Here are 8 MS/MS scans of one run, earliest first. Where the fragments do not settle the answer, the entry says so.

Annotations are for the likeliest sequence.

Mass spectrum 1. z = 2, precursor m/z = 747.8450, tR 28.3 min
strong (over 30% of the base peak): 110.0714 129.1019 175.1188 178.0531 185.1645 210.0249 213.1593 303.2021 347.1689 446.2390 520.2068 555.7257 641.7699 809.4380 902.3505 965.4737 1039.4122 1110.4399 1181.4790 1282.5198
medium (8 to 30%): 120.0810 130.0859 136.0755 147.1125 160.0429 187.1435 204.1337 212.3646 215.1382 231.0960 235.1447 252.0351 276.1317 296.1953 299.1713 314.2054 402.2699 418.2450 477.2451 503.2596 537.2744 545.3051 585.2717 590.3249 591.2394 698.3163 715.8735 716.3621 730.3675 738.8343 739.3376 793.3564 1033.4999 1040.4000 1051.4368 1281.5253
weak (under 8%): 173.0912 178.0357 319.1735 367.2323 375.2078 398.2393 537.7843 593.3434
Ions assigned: 129.1019 y1-H2O+, 130.0859 y1-NH3+, 147.1125 y1+, 185.1645 a2+, 213.1593 b2+, 296.1953 b3-H2O+, 314.2054 b3+, 738.8343 precursor-NH3++, 739.3376 precursor-NH3++ iso1, 793.3564 y7+, 1051.4368 y9+, 1281.5253 y11+, 1282.5198 y11+ iso1
Proposed peptide: VLTEEEAETEESK at M+1
Estimated confidence: 65%
Runners-up: VITGDENSADQM(ox)AK [5%]

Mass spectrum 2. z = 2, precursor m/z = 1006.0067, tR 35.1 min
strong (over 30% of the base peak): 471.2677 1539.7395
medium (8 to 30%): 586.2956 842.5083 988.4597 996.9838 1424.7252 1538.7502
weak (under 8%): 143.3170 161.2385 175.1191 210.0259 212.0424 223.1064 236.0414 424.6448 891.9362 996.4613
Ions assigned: 175.1191 y1+, 471.2677 y4+, 586.2956 y5+, 1538.7502 b14+
Proposed peptide: VEGNEVLVTRPNDDPQAR at M+2
Estimated confidence: 30%
Runners-up: VEGNEVLVTRPN(deam)DDPQAR at M+1 [15%]; VEGN(deam)EVLVTRPNDDPQAR at M+1 [10%]

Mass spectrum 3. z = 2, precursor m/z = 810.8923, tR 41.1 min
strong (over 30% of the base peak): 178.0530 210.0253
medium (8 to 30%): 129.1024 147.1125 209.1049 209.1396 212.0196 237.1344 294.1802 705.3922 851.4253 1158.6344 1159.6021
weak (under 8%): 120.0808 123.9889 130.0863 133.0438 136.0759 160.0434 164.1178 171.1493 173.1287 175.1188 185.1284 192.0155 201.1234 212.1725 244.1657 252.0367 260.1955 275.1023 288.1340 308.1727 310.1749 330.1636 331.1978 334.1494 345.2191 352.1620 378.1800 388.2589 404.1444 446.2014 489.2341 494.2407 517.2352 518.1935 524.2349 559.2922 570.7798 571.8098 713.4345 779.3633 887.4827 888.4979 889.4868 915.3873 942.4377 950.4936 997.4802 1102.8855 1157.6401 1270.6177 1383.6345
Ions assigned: 129.1024 y1-H2O+, 130.0863 y1-NH3+, 136.0759 imm. Y, 147.1125 y1+, 209.1396 a2+, 237.1344 b2+, 260.1955 y2+, 334.1494 b3-H2O+, 352.1620 b3+, 388.2589 y3+, 446.2014 internal PGYQ, 494.2407 b5+, 705.3922 y6+, 915.3873 b8+, 997.4802 y8+, 1383.6345 y12+
Proposed peptide: HVDAAEYEPGYQLK at M+1
Estimated confidence: 99%

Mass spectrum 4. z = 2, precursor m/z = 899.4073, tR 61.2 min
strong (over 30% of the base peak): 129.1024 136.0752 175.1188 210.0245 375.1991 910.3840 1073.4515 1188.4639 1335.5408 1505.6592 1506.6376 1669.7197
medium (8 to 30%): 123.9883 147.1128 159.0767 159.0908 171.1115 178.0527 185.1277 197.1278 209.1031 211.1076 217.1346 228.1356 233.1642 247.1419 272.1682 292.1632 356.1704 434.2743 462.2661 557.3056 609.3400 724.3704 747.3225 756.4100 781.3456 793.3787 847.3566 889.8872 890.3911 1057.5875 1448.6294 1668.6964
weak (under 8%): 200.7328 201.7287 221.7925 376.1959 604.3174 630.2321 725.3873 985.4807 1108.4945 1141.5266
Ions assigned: 136.0752 imm. Y, 171.1115 internal GL, 175.1188 y1+, 292.1632 b2+, 375.1991 y3+, 434.2743 a4+, 462.2661 b4+, 609.3400 b5+, 724.3704 b6+, 747.3225 y7+, 889.8872 precursor-H2O++, 890.3911 precursor-NH3++, 910.3840 y8+, 1073.4515 y9+, 1188.4639 y10+, 1335.5408 y11+, 1448.6294 y12+, 1505.6592 y13+, 1668.6964 y14+
Proposed peptide: KYGLFDYYGAEDAER at M+1
Estimated confidence: 99%

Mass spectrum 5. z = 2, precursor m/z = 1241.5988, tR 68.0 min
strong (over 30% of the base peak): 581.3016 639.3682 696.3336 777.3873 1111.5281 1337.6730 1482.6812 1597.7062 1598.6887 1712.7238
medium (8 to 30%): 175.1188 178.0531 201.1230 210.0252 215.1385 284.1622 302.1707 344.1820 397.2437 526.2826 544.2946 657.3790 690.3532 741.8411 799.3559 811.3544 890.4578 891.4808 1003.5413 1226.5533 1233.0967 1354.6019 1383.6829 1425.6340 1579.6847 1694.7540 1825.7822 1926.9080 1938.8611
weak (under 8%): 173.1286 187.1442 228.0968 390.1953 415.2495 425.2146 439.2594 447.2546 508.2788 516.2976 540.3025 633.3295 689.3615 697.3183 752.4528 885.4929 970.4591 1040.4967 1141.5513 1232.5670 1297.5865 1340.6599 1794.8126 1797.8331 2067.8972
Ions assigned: 173.1286 a2+, 175.1188 y1+, 187.1442 internal TL-CO, 201.1230 b2+, 215.1385 internal TL, 284.1622 b3-H2O+, 302.1707 b3+, 344.1820 internal TLE, 397.2437 b4-H2O+, 415.2495 b4+, 425.2146 y3+, 516.2976 a5+, 526.2826 b5-H2O+, 544.2946 b5+, 581.3016 y5+, 639.3682 b6-H2O+, 657.3790 b6+, 696.3336 y6+, 741.8411 y15++, 752.4528 b7-H2O+, 799.3559 y16++, 811.3544 y7+, 885.4929 b8+, 1040.4967 y9+, 1111.5281 y10+, 1141.5513 y22++, 1226.5533 y11+, 1233.0967 precursor-NH3++, 1297.5865 y12+, 1354.6019 y13+, 1425.6340 y14+, 1482.6812 y15+, 1579.6847 y16-H2O+, 1597.7062 y16+, 1694.7540 y17-H2O+, 1712.7238 y17+
Proposed peptide: TVTLELLDN(deam)GAGADATKDDGVYSR
Estimated confidence: 90%

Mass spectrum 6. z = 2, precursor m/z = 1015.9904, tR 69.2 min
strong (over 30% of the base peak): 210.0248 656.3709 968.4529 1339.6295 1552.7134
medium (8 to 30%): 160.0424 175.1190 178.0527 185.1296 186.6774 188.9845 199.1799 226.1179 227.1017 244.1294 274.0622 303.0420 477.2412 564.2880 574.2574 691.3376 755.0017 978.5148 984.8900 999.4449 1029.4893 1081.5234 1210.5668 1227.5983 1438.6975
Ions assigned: 175.1190 y1+, 564.2880 y5+, 574.2574 b5-H2O+, 691.3376 b6+, 968.4529 y9+, 1210.5668 y11+, 1339.6295 y12+, 1438.6975 y13+, 1552.7134 y14+
Proposed peptide: YADKNVEEISAM(ox)VGFANR at M+1
Estimated confidence: 90%

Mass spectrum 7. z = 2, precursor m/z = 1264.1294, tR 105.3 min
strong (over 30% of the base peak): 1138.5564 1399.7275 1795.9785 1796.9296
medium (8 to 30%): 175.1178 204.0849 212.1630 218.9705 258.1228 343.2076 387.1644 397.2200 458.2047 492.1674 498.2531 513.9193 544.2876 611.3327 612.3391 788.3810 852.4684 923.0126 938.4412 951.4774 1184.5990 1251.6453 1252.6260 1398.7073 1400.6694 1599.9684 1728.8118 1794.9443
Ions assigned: 343.2076 a3+, 387.1644 internal AWE, 397.2200 internal PWL, 498.2531 y4+, 544.2876 internal PWLF, 611.3327 y5+, 612.3391 y5+ iso1, 852.4684 y7+, 1138.5564 y10+, 1251.6453 y11+, 1398.7073 y12+, 1794.9443 y15+
Proposed peptide: IAWEAC(cam)PWLFLGNDQIIYSTK at M+2
Estimated confidence: 90%

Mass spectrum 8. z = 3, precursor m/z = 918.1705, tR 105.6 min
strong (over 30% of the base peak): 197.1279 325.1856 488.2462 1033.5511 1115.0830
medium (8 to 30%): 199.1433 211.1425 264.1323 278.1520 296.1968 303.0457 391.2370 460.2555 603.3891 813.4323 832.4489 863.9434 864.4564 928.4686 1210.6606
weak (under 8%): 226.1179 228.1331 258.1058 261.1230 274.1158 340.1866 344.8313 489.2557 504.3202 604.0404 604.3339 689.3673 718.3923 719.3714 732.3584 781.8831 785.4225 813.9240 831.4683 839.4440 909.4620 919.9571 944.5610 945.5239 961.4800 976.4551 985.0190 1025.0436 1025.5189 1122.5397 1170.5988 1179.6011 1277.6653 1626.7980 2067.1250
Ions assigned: 199.1433 b2+, 261.1230 y2-NH3+, 278.1520 y2+, 296.1968 b3+, 325.1856 internal PVQ, 340.1866 internal PLE, 391.2370 y3+, 488.2462 internal PVQY, 504.3202 y4+, 603.3891 y5+, 813.4323 y14++, 985.0190 y17++, 1025.0436 y18-NH3++, 1033.5511 y18++, 1115.0830 y19++, 1170.5988 y20-NH3++
Proposed peptide: VVPVQYPLETGPNFHELIDVLLMK at M+1
Estimated confidence: 45%
Runners-up: VVPVQ(deam)YPLETGPNFHELIDVLLMK [45%]

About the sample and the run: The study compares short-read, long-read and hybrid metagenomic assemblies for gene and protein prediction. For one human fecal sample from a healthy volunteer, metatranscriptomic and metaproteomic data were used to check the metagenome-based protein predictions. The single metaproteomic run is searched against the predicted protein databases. Proteolysis: trypsin. Instrument of acquisition: Q Exactive HF.